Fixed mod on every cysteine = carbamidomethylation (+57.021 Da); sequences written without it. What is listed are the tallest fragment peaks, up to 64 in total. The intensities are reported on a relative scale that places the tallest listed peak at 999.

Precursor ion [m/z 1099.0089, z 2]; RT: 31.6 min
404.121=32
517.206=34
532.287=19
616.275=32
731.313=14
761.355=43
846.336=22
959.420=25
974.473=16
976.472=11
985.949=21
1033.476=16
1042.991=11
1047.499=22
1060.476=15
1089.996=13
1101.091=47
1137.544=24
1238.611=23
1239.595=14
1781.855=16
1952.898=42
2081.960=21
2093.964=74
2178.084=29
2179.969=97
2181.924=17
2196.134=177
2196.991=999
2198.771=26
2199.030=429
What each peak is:
  404.121 b3
  517.206 b4
  532.287 y4
  616.275 b5
  731.313 b6
  761.355 y6
  846.336 b7
  959.420 b8
  974.473 y8
  1060.476 b9
  1089.996 prec-H2O 2+
  1137.544 y9
  2081.960 y17
  2196.991 prec
Candidate peptides:
1. DQCIVDDITYNVNDTFHK (prob. 90%)
Modifications: only the fixed ones
Calculated monoisotopic mass: 2195.9793 Da
Mass error: +10.9 ppm
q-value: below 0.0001
Protein match: Fibronectin (Fn1, P11276)
Taxon: Mus musculus

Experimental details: Sampled organism(s): Mus musculus. Sample conditions: material: bone marrow myeloma cells; treatment: immunoprecipitation with anti-YBX1 antibody; extract: YBX1 immunoprecipitate, in-gel trypsin digest. Proteins were subjected to digestion with trypsin. Fragmentation was carried out by CID, with Q Exactive HF as the instrument.